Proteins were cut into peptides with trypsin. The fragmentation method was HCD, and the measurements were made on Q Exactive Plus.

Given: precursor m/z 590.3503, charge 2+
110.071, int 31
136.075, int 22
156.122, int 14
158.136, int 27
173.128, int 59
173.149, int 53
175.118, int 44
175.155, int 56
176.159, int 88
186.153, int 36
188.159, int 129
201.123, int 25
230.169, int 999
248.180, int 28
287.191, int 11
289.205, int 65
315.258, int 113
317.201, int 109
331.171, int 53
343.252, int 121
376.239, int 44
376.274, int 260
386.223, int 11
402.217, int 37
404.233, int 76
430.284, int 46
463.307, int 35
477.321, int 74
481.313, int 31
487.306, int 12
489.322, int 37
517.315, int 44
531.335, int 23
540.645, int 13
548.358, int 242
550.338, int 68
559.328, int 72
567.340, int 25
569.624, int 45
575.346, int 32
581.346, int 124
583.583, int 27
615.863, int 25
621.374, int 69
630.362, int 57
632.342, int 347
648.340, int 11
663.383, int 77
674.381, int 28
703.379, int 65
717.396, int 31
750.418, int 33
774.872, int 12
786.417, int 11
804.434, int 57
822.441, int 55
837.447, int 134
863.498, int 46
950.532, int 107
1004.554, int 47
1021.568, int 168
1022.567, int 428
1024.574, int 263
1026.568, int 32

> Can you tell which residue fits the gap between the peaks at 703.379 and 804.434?
With a residue mass of 101.048, threonine (T) matches the gap of 101.055.

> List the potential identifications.
(+229.16)-SSLDATK(+229.16) (confidence 99%)

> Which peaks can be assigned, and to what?
y1 +K(+229.16) = 376.274; y2 +T = 477.321; y3 +A = 548.358; y4 +D = 663.383; y6 +SL = 863.498; b1 +(+229.16)-S = 317.201; b2 +S = 404.233; b3 +L = 517.315; b4 +D = 632.342; b5 +A = 703.379; b6 +T = 804.434; y3-NH3 = 531.335; b2-H2O = 386.223; b6-H2O = 786.417; a1 = 289.205; a2 = 376.239; a3 = 489.322; precursor-H2O²⁺ = 581.346; intact tag = 230.169

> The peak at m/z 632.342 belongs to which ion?
That peak, m/z 632.342, is b4: the first 4 residues (SSLD), charge 1+.

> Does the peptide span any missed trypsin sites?
There are none.

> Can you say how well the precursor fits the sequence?
Calculation gives m/z 590.3529, hence an error of -4.4 ppm.